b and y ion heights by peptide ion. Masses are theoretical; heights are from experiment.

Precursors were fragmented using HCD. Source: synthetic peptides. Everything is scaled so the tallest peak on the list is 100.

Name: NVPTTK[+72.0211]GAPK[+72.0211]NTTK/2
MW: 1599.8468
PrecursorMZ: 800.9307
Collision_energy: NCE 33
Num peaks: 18
147.113 18 y1
214.119 18 b2
311.171 6 b3
349.208 11 y3
412.219 12 b4
463.251 14 y4
513.267 8 b5
595.325 11 y10++
663.367 7 y5
694.375 98 y12++
760.420 99 y6
770.404 7 b7
831.457 21 y7
888.479 100 y8
1088.595 29 y9
1189.642 29 y10
1290.690 16 y11
1387.743 49 y12

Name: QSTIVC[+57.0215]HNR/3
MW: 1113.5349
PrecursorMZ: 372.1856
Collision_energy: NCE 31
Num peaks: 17
175.119 23 y1
213.614 20 y3++
216.098 3 b2
289.162 35 y2
293.629 53 y4++
317.146 1 b3
343.164 97 y5++
399.706 39 y6++
413.697 1 b7++
426.221 87 y3
450.229 19 y7++
470.719 2 b8++
493.745 12 y8++
586.251 100 y4
685.320 53 y5
798.404 4 y6
899.452 1 y7

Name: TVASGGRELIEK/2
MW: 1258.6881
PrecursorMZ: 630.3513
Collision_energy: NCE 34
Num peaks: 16
147.113 28 y1
201.123 49 b2
272.160 8 b3
276.155 13 y2
359.193 2 b4
389.239 4 y3
530.293 27 y10++
579.828 8 y11++
758.379 6 b8
844.489 4 y7
871.463 16 b9
901.510 14 y8
984.547 19 b10
988.542 39 y9
1059.579 100 y10
1113.590 22 b11

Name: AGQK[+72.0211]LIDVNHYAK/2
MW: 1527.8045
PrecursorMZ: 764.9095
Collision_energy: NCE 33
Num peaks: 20
129.066 14 b2
147.113 17 y1
218.150 14 y2
257.124 35 b3
381.213 23 y3
457.241 56 b4
518.272 20 y4
570.325 25 b5
632.315 21 y5
636.851 7 y10++
683.409 4 b6
731.383 28 y6
798.436 3 b7
846.410 66 y7
959.495 100 y8
1072.579 81 y9
1148.606 5 b10
1272.695 34 y10
1311.669 5 b11
1382.706 3 b12

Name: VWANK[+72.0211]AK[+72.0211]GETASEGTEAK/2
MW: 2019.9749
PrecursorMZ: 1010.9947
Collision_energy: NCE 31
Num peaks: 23
147.113 45 y1
218.150 60 y2
286.155 42 b2
357.192 4 b3
448.240 26 y4
471.235 18 b4
505.262 21 y5
634.304 8 y6
721.336 25 y7
742.388 14 b6
775.881 22 y14++
787.378 12 b14++
792.373 50 y8
837.902 23 b15++
961.461 7 y17++
1022.464 25 y10
1079.485 100 y11
1229.616 5 b10
1279.601 43 y12
1350.638 30 y13
1664.797 31 y15
1735.834 16 y16
1874.877 5 b17

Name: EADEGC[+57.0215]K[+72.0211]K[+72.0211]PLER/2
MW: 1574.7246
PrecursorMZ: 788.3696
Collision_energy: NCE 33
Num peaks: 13
175.119 22 y1
201.087 22 b2
304.162 9 y2
316.114 6 b3
417.246 4 y3
445.157 1 b4
457.769 1 y6++
514.298 100 y4
566.295 3 y8++
714.414 34 y5
914.531 24 y6
1074.561 2 y7
1131.583 14 y8

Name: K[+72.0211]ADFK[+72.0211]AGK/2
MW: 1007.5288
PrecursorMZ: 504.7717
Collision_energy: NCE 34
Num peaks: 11
147.113 26 y1
204.134 35 y2
272.160 27 b2
275.171 61 y3
387.187 29 b3
475.287 30 y4
534.256 24 b4
622.356 38 y5
734.372 3 b5
737.383 100 y6
808.420 85 y7

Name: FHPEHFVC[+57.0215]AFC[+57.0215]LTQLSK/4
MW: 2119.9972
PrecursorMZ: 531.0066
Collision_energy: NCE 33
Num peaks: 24
147.113 15 y1
234.145 32 y2
285.135 100 b2
288.671 5 y5++
324.648 6 b5++
347.229 30 y3
398.182 17 b6++
425.229 2 y7++
447.716 20 b7++
475.287 19 y4
511.230 11 b4
527.732 59 b8++
563.250 65 b9++
576.335 74 y5
636.785 14 b10++
648.289 15 b5
689.419 41 y6
716.800 4 b11++
795.357 9 b6
849.450 20 y7
894.426 21 b7
1054.456 4 b8
1125.493 15 b9
1272.562 8 b10

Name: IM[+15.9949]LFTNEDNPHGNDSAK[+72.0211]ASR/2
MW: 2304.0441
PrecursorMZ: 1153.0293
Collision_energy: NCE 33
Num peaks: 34
175.119 11 y1
261.127 44 b2
262.151 10 y2
333.188 14 y3
374.211 24 b3
521.279 3 b4
533.304 8 y4
557.765 10 y10++
604.341 6 y5
606.292 9 y11++
663.313 3 y12++
691.373 42 y6
720.827 2 y13++
785.348 4 y14++
806.400 9 y7
842.370 4 y15++
865.412 3 b7
892.893 11 y16++
920.443 11 y8
966.428 11 y17++
977.465 69 y9
980.439 2 b8
1022.970 10 y18++
1094.482 2 b9
1096.487 2 y19++
1114.524 22 y10
1211.576 100 y11
1325.619 32 y12
1328.594 2 b11
1440.646 19 y13
1569.689 8 y14
1683.732 13 y15
1784.779 10 y16
1931.848 5 y17

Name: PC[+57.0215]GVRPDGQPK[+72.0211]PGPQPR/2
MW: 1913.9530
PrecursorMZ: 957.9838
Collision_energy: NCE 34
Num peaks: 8
175.119 12 y1
272.172 5 y2
315.112 6 b3
651.357 13 y6
839.383 91 b8
948.526 12 y8
1133.606 100 y10
1345.686 34 y12

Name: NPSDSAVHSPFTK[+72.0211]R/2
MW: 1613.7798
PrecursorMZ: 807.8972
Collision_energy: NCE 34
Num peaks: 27
175.119 10 y1
212.103 7 b2
299.135 2 b3
375.235 2 y2
414.162 3 b4
472.751 3 y7++
476.283 2 y3
501.194 2 b5
522.285 1 y8++
557.804 1 y9++
572.231 5 b6
601.320 4 y10++
623.351 1 y4
658.833 2 y11++
671.299 4 b7
702.349 3 y12++
720.404 21 y5
750.876 8 y13++
807.436 100 y6
808.358 4 b8
895.390 3 b9
944.495 38 y7
1043.563 13 y8
1114.600 7 y9
1201.632 9 y10
1316.659 8 y11
1403.691 5 y12

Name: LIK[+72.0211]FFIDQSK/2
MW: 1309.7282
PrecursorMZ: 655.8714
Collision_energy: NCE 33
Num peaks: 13
147.113 14 y1
227.175 17 b2
234.145 12 y2
362.203 18 y3
427.292 31 b3
477.230 42 y4
542.787 12 y8++
574.360 4 b4
590.314 31 y5
599.329 3 y9++
737.383 71 y6
884.451 100 y7
1084.567 87 y8